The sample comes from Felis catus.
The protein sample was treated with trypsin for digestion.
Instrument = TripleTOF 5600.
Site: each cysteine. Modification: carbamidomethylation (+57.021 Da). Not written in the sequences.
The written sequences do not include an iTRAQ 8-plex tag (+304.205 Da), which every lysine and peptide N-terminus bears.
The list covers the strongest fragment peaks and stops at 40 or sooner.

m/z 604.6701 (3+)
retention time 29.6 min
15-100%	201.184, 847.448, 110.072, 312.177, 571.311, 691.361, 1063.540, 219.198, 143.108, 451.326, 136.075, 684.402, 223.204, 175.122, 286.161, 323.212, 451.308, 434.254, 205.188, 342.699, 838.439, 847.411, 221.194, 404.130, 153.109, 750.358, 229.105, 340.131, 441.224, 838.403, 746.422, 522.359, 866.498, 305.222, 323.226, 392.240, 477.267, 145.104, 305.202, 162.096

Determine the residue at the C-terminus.
Lysine (K)

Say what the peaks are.
imm(H) = 110.072; imm(Y) = 136.075; b2++ = 286.161; b3++ = 342.699; b1+ = 434.254; y1+ = 451.326; y2+ = 522.359; b2+ = 571.311; b3+ = 684.402; b4+ = 847.448; y5+ = 866.498

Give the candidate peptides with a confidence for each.
EHLYVMVNAK (90%)

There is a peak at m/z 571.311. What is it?
Ion b2+ is the peak at m/z 571.311: the first 2 residues (EH), charge 1+.

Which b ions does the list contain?
b1, b2, b3 and b4.